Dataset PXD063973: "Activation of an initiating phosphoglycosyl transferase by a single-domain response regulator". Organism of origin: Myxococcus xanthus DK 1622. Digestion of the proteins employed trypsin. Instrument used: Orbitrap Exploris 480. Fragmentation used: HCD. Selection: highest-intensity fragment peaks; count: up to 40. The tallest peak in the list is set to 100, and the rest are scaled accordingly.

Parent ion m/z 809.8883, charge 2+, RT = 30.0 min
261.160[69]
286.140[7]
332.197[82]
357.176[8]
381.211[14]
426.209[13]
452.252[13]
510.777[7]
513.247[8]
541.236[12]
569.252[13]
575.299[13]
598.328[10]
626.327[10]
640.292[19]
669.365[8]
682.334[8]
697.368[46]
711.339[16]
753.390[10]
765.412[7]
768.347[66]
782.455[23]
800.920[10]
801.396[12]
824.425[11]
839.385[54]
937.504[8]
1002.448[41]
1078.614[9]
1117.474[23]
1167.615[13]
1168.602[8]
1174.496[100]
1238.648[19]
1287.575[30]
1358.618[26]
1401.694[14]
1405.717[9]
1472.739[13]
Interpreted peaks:
b2+: 261.16
LGD internal: 286.14
b3+: 332.20
ALGD internal: 357.18
y4+: 569.25
y5+: 640.29
y7+: 768.35
y8+: 839.39
y9+: 1002.45
y10+: 1117.47
y11+: 1174.50
y12+: 1287.58
y13+: 1358.62
Ranking:
* LFALGDYAGAAAC(cam)YR: 99%
Mods: carbamidomethylation on C13
Theoretical neutral mass: 1617.7610 Da
Backbone bonds with an ion: 9 of 14
Source protein: Tetratricopeptide repeat protein (MXAN_4015, Q1D578)
Protein's organism: Myxococcus xanthus